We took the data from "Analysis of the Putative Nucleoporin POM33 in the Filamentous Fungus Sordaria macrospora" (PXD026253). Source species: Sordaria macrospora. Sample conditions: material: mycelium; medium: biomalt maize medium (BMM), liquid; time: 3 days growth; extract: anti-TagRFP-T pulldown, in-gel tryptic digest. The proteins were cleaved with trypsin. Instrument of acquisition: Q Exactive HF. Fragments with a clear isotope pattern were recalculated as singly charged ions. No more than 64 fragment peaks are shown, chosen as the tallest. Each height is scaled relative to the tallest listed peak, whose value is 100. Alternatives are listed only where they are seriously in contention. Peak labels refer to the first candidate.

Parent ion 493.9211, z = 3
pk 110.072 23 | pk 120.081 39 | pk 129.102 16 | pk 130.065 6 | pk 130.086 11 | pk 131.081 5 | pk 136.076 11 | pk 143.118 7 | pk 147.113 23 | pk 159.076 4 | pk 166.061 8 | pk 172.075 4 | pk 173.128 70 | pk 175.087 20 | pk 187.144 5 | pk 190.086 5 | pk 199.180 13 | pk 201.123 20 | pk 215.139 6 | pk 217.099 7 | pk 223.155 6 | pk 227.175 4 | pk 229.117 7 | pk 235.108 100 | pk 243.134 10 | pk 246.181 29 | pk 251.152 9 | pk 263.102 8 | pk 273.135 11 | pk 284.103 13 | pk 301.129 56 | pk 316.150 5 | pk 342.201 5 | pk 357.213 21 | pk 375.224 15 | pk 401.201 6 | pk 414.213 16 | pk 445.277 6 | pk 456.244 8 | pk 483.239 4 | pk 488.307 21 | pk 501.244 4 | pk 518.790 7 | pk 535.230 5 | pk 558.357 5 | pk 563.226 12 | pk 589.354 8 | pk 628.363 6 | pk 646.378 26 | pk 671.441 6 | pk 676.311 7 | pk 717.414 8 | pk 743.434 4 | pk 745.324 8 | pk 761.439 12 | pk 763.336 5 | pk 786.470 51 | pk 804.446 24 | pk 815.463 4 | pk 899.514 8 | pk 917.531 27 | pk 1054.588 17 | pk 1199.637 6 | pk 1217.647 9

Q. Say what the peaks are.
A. 147.113: y1, 246.181: y2, 375.224: y3, 488.307: y4, 589.354: y5, 646.378: y6, 717.414: y7, 804.446: y8, 917.531: y9, 1054.588: y10, 1217.647: y11, 263.102: b2, 563.226: b4, 676.311: b5, 763.336: b6, 129.102: y1-H2O, 130.086: y1-NH3, 357.213: y3-H2O, 628.363: y6-H2O, 899.514: y9-H2O, 518.790: y10-H2O²⁺, 1199.637: y11-H2O, 745.324: b6-H2O, 235.108: a2, 535.230: a4, 131.081: internal-SA-CO, 159.076: internal-SA, 173.128: internal-LS-CO, 187.144: internal-TI-CO, 201.123: internal-LS, 215.139: internal-TI, 223.155: internal-HL-CO, 229.117: internal-EV, 243.134: internal-IE, 251.152: internal-HL, 273.135: internal-YH-CO, 301.129: internal-YH, 342.201: internal-IEV, 401.201: internal-GTIE, 414.213: internal-YHL, 501.244: internal-YHLS, 110.072: immonium H, 120.081: immonium F, 136.076: immonium Y

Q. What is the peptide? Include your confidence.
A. DFYHLSAGTIEVK, 99%

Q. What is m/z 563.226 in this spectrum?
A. What appears at m/z 563.226 is b4, namely the first 4 residues (DFYH), charge 1+.